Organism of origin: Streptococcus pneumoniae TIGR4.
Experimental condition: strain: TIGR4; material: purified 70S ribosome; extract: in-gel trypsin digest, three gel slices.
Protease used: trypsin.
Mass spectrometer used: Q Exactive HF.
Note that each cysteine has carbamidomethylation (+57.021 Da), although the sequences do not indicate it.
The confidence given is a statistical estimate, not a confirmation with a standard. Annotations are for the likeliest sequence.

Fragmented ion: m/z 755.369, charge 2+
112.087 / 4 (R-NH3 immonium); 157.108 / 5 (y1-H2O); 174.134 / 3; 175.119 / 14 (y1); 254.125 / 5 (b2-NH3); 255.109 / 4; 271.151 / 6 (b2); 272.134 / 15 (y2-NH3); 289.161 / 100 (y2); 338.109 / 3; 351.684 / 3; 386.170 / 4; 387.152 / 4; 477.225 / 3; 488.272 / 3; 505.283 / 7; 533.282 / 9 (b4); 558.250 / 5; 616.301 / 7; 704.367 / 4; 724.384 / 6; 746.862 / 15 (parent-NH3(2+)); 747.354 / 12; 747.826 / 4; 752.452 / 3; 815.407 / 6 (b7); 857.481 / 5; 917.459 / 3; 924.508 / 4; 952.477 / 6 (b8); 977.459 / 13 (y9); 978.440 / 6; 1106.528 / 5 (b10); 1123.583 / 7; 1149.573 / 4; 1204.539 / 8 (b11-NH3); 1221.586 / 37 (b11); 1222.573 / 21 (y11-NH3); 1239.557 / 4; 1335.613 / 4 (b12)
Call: RNYVPGQHGPN(deam)NR
Confidence: 0.99
Mods: deamidation on N11
Formula: C63H96N24O20
Share of listed intensity explained: 72%
Cleavages seen: 7 of 12
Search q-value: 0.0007
Protein: Small ribosomal subunit protein uS4 (rpsD, P66565)
Residues whose order the peaks leave open: R1-N2, Y3-V4, P5-Q7, G9-P10